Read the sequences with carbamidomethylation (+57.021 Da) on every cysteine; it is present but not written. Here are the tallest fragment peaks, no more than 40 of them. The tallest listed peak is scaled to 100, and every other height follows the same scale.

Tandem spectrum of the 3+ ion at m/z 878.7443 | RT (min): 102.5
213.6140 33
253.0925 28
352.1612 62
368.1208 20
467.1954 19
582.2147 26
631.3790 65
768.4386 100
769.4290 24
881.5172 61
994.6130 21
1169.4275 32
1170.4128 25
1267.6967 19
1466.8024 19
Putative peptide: DVHDDVDEEDPTSADILHTILER - probable, 90%
Mass error: +0.7 ppm
Matched intensity: 82%
Bonds covered: 9 of 22
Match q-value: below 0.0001
Precursor neutral mass: 2633.211 Da
Explained peaks:
internal-HD: 253.09
b3: 352.16
internal-HDD: 368.12
b4: 467.20
b5: 582.21
y5: 631.38
y6: 768.44
y7: 881.52
y8: 994.61
b10: 1169.43
y11: 1267.70

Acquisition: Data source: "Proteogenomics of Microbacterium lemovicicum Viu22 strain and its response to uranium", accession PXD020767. Organism of origin: Microbacterium sp. LEw-1055. Digested with trypsin. Acquisition instrument: Q Exactive HF.